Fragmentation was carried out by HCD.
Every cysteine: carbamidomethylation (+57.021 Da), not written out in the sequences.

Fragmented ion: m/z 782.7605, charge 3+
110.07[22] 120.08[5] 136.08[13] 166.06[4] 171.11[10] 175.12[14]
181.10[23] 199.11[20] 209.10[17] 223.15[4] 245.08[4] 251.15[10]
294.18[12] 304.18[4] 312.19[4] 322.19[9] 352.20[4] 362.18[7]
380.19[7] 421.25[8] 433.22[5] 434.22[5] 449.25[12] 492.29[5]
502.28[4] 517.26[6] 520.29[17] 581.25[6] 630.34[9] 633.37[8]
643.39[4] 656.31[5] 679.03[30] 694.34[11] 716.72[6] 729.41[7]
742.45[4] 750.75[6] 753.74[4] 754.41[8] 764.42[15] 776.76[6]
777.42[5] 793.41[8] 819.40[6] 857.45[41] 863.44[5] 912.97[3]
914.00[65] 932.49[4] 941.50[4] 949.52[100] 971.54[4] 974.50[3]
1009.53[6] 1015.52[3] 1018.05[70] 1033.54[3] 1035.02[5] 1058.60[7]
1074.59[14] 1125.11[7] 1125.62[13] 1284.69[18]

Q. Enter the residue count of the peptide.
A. Its length is 20 residues.

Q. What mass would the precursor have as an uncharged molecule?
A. 2345.260 Da, where the mass equals 3 times (m/z − 1.00728).

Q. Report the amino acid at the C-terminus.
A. R (arginine).

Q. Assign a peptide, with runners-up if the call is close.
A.
1. PTIHAIWSRPESTQVQNILR: 99%

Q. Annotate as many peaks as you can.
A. imm H 110.07; a2 171.11; y1 175.12; b2-H2O 181.10; b2 199.11; int(HA) 209.10; int(IH-CO) 223.15; int(IH) 251.15; b3-H2O 294.18; b3 312.19; int(IHA) 322.19; int(TIH) 352.20; a4 421.25; b4 449.25; a5 492.29; b5-H2O 502.28; b5 520.29; b6 633.37; y5 643.39; y17^3+ 679.03; y18^3+ 716.72; y6 742.45; y13^2+ 764.42; p-H2O^3+ 776.76; y14^2+ 857.45; y15^2+ 914.00; y16^2+ 949.52; y17-NH3^2+ 1009.53; y17^2+ 1018.05; y9 1058.60; y18^2+ 1074.59; y19^2+ 1125.11; y19^2+ isotope 1125.62; y11 1284.69